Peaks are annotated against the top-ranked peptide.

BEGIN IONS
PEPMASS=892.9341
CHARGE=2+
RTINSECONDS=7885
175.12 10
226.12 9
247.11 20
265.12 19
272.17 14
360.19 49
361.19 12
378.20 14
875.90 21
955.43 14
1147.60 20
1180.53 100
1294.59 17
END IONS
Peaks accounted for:
175.12 → y1
955.43 → y7
1180.53 → y9
1294.59 → y10
265.12 → b2
378.20 → b3
247.11 → b2-H2O
360.19 → b3-H2O
226.12 → internal PQ
Sequence: YTLLNPQYTLNEC[Carbamidomethyl]R - 90%
Modified residues: carbamidomethylation on C13
Chemical formula: C78H121N21O25S
Mass error: -1.5 ppm
Backbone bonds with an ion: 6 of 13
Source protein: Uncharacterized protein (PA0926, Q9I531)
Organism: Pseudomonas aeruginosa
Neutral mass: 1783.854 Da

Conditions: Material from Pseudomonas aeruginosa PAO1 was analysed. Sample details: material: cells; medium: M9 minimal medium; time: 16 h (mid-log phase). The peptides come from proteins digested with trypsin. Source instrument: Q Exactive.